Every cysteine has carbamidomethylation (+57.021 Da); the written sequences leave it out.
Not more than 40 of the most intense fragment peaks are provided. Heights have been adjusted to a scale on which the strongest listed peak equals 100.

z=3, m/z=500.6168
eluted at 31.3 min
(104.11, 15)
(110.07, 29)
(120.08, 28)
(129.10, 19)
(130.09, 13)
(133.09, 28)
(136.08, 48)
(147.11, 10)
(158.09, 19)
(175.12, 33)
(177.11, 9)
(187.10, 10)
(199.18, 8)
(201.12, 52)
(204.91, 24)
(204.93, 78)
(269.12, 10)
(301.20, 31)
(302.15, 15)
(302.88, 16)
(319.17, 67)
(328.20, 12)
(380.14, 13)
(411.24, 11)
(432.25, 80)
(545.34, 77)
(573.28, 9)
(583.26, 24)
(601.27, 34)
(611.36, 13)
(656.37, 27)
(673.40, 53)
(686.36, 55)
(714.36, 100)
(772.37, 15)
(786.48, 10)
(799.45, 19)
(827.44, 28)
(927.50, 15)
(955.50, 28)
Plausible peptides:
1) ERPMSLLQLLGSR [very strong, 99%]
Calculated mass: 1498.8290 Da
Species: Mus musculus
Neutral mass: 1498.829 Da
Stretches of unproven order: E1-S5, G11-S12
Fragment matches: 714.36: b6, 432.25: y4, 545.34: y5, 319.17: y3, 686.36: a6, 673.40: y6, 201.12: internal SL, 601.27: b5, 175.12: y1, 955.50: b8, 827.44: b7, 656.37: y6-NH3, 583.26: b5-H2O, 158.09: y1-NH3, 799.45: a7, 302.15: y3-NH3, 927.50: a8, 328.20: y6-H2O^2+, 786.48: y7, 269.12: b2-NH3, 573.28: a5

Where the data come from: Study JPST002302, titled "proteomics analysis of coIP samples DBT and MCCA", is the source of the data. Derived from Mus musculus. Protease used: trypsin. MS/MS on Q Exactive, fragmentation by HCD.